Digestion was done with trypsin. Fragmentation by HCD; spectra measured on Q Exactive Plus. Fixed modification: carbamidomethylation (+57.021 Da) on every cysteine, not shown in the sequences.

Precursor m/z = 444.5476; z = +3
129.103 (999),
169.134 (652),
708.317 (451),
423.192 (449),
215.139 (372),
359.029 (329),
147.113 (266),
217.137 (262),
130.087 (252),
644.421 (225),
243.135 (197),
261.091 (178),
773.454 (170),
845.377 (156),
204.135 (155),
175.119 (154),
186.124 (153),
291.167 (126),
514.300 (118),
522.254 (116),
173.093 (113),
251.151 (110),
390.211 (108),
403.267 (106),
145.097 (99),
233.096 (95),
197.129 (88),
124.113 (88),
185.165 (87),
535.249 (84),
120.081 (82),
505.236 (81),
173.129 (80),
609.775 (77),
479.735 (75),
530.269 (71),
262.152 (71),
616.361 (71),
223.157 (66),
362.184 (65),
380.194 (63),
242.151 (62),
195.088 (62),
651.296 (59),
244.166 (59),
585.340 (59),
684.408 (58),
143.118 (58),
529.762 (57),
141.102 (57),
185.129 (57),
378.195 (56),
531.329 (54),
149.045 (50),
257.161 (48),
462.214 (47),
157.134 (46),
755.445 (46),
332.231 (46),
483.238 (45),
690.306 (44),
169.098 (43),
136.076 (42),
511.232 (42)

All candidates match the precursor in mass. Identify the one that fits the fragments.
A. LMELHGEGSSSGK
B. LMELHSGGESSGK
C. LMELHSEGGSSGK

A, that is, LMELHGEGSSSGK. Count of matched b and y ions: 11 for A, 9 for B and 9 for C.

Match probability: 0.98
What each peak is: 129.103 is y1-H2O | 130.087 is y1-NH3 | 147.113 is y1 | 186.124 is y2-H2O | 204.135 is y2 | 217.137 is a2 | 291.167 is y3 | 362.184 is internal ELH-H2O | 378.195 is y4 | 380.194 is internal ELH | 423.192 is y9²⁺ | 479.735 is y10²⁺ | 511.232 is internal MELH | 522.254 is y6 | 535.249 is y11-H2O²⁺ | 609.775 is y12²⁺ | 651.296 is y7 | 690.306 is y8-H2O | 708.317 is y8 | 845.377 is y9